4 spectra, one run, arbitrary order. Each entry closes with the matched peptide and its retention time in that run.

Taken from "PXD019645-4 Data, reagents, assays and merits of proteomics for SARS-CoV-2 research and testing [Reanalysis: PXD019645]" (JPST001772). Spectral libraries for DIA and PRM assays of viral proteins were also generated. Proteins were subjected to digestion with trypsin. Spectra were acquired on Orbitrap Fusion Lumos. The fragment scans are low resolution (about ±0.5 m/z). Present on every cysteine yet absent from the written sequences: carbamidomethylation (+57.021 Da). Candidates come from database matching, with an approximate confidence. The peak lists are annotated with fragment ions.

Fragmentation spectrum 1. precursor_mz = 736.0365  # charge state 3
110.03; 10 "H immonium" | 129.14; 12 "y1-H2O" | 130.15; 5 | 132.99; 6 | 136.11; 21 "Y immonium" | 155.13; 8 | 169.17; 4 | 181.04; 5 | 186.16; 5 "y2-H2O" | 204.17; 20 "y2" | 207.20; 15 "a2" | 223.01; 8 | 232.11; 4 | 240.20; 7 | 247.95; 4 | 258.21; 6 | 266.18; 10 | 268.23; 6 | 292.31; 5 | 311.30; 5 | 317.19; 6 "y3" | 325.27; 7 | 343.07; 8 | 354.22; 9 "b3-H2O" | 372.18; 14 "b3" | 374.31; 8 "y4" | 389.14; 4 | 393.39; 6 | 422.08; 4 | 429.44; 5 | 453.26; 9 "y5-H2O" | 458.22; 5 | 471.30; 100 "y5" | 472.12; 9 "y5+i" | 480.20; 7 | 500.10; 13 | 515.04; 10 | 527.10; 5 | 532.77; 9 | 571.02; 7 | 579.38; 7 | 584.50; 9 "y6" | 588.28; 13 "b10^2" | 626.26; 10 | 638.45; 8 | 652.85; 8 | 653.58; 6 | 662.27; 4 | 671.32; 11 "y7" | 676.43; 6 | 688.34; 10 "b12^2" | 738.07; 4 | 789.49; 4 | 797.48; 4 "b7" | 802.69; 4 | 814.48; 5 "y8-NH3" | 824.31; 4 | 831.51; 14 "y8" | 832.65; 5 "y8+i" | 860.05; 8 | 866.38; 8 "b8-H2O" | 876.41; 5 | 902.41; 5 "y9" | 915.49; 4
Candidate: SFHKPVTSYQEACSIPGIGK [99%]
tR = 7.8 min

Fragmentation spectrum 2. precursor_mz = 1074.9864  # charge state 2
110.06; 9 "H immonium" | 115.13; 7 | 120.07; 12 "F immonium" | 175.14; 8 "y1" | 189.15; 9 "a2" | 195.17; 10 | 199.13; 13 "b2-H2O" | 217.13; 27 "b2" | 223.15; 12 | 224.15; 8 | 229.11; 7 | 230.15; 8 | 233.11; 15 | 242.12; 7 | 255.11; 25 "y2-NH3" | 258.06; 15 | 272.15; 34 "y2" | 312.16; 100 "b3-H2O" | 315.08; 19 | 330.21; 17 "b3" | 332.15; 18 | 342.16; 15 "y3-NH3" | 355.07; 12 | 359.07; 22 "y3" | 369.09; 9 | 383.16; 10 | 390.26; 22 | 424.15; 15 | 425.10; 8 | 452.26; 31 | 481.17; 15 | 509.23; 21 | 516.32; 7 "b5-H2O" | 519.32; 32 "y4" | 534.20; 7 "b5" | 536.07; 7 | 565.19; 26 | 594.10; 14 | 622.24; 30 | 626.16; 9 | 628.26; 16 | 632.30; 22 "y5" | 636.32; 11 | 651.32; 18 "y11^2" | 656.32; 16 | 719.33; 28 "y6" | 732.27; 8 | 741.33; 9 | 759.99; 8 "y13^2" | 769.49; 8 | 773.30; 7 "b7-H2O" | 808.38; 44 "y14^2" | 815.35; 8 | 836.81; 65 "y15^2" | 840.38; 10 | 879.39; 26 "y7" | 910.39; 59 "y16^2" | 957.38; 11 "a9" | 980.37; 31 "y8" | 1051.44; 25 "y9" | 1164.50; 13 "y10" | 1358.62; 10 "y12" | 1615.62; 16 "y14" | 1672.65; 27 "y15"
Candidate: DTLFGPCGHIATCSLCSPR [99%]
tR = 10.8 min

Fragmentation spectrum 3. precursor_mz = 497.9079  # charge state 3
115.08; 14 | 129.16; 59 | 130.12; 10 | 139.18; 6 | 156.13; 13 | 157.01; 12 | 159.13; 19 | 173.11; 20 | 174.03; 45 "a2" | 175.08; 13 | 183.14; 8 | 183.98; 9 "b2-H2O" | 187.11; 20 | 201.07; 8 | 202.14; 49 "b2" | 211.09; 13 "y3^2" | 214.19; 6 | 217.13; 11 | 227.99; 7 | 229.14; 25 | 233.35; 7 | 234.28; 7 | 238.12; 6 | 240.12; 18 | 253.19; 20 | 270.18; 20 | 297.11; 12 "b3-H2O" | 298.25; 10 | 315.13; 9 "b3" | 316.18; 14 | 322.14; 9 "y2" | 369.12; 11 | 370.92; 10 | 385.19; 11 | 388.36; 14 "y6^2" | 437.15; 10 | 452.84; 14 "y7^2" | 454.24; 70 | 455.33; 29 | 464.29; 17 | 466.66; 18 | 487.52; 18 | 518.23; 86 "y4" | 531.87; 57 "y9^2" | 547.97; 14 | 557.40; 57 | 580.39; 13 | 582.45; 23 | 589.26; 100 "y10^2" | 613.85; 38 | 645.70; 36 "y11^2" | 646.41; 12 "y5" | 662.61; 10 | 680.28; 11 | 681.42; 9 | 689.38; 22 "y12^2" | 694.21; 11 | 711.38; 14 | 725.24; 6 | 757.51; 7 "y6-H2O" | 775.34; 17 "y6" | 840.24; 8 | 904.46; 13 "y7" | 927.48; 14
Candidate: NSIDASEEKPVM[Oxidation]R [99%]
tR = 4.2 min

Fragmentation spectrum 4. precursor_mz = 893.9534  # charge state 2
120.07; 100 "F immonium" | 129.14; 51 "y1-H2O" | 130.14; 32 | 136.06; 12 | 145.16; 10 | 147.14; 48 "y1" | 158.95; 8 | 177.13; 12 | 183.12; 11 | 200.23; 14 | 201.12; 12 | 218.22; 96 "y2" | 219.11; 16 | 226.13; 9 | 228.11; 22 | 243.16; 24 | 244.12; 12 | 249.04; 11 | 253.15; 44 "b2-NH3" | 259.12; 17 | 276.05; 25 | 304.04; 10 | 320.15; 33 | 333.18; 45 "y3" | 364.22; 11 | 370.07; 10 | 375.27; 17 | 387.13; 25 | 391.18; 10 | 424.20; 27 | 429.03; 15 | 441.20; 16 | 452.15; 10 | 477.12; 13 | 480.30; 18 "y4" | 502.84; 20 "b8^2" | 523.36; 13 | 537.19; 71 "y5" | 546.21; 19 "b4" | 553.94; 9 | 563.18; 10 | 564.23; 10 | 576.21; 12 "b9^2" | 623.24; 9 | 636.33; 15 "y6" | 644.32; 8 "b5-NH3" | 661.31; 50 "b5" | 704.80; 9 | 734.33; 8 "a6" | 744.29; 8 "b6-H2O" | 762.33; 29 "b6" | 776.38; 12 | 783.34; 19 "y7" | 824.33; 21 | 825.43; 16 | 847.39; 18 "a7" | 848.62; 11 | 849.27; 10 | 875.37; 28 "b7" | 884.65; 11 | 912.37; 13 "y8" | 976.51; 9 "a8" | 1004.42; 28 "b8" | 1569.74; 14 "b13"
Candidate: LRFEDTLEFVGFDAK [99%]
tR = 14.2 min